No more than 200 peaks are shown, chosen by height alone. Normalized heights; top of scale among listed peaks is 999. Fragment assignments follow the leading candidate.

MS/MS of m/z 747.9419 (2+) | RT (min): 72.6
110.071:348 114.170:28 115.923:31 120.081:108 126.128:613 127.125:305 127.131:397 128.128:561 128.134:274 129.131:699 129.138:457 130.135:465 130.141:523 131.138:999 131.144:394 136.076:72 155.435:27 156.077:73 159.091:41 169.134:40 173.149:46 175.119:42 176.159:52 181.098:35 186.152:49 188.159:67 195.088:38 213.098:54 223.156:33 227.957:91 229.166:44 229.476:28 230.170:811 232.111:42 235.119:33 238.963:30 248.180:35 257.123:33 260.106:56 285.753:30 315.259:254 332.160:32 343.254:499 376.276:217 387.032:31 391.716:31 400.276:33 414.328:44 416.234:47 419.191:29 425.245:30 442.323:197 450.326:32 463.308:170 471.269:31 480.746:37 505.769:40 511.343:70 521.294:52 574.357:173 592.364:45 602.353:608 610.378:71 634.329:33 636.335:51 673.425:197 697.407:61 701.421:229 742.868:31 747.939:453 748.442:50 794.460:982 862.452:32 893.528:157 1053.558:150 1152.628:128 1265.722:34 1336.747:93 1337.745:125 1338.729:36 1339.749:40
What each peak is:
- 376.276: y1
- 463.308: y2
- 610.378: y3
- 697.407: y4
- 794.460: y5
- 893.528: y6
- 1053.558: y7
- 1152.628: y8
- 343.254: b1
- 442.323: b2
- 602.353: b3
- 701.421: b4
- 592.364: y3-H2O
- 315.259: a1
- 414.328: a2
- 574.357: a3
- 673.425: a4
- 747.939: precursor 2+
- 232.111: int. VC(+57.02)-CO
- 260.106: int. VC(+57.02)
- 332.160: int. PSF
- 419.191: int. PSFS
- 120.081: immonium F
- 230.170: intact tag
- 126.128: reporter
- 127.125: reporter
- 127.131: reporter
- 128.128: reporter
- 128.134: reporter
- 129.131: reporter
- 129.138: reporter
- 130.135: reporter
- 130.141: reporter
- 131.138: reporter
- 131.144: reporter
- 748.442: precursor 2+ M+1
Best match: (+229.16)-LVC(+57.02)VPSFSK(+229.16)
Est. probability: 99%
Mods: a TMT 6/10/11-plex tag on the N-terminus, carbamidomethylation on C3 and a TMT 6/10/11-plex tag on K9; Elemental formula: C63[13C]8H117N13[15N]2O17S; Precursor mass error: +0.7 ppm; Backbone bonds with an ion: 8 of 8; From protein: DNA polymerase delta subunit 2 (PolD2, Q9W088); Location: 399-407; Taxon: Drosophila melanogaster; Order taken from the database: none

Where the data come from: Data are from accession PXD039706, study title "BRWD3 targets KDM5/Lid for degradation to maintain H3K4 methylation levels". The sample originates from Drosophila melanogaster. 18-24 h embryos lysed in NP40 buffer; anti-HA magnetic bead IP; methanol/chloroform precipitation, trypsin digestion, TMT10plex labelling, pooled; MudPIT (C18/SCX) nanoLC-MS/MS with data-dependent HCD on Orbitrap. Enzymatic digestion was performed using trypsin. Precursors were fragmented using HCD; instrument: Orbitrap Fusion.